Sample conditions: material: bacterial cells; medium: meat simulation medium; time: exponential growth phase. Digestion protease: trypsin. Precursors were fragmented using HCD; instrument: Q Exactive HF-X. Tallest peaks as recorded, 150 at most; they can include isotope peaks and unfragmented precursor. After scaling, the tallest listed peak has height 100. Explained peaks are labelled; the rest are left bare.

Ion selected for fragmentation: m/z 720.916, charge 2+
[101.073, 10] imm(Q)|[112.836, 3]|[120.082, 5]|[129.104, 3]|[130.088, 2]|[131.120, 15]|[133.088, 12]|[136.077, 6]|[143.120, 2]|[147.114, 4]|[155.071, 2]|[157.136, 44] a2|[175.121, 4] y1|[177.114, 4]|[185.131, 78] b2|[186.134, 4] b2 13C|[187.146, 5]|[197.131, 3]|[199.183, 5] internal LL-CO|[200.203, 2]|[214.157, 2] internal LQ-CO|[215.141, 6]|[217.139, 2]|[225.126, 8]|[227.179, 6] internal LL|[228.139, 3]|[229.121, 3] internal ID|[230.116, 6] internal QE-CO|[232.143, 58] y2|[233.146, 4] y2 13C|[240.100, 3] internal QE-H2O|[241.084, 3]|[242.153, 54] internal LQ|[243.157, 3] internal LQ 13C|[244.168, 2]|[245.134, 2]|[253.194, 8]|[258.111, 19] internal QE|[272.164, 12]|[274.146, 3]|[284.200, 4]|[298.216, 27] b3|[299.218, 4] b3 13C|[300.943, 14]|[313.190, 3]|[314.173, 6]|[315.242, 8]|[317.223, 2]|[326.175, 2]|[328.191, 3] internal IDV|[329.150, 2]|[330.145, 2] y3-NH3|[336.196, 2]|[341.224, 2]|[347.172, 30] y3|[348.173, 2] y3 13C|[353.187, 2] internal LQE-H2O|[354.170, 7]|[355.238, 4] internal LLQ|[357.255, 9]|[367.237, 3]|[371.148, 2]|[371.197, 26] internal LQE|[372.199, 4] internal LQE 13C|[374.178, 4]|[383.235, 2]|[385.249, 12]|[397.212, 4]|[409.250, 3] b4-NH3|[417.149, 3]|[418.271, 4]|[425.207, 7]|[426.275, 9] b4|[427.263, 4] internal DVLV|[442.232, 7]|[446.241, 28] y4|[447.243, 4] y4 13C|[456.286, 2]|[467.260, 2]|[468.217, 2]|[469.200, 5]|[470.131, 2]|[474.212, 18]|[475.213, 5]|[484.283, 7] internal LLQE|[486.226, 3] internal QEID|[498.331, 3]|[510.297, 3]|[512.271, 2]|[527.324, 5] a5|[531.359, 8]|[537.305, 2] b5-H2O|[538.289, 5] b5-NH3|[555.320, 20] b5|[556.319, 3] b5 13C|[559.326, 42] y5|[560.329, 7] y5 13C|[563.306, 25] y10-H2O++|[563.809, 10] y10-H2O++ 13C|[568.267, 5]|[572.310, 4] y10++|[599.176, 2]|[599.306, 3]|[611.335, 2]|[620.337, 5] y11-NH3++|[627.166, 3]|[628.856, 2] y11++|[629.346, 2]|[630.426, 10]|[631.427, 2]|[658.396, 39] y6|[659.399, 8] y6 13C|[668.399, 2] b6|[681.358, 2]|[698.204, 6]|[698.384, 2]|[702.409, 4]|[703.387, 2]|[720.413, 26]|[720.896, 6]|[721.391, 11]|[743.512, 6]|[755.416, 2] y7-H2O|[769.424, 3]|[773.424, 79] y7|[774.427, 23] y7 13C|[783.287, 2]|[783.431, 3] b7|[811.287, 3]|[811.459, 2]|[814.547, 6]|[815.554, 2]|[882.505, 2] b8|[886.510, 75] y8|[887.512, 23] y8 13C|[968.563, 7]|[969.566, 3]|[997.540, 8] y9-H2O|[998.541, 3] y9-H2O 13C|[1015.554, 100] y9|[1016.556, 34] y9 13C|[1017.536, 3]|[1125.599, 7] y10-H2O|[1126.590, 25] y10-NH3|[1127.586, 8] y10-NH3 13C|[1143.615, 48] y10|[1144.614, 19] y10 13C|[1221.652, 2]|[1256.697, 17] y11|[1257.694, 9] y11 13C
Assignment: ALLQEIDVLVDGR 99%
Monoisotopic mass: 1439.7984 Da
Explained intensity: 74%
Backbone bonds with an ion: 11 of 12
Precursor neutral mass: 1439.817 Da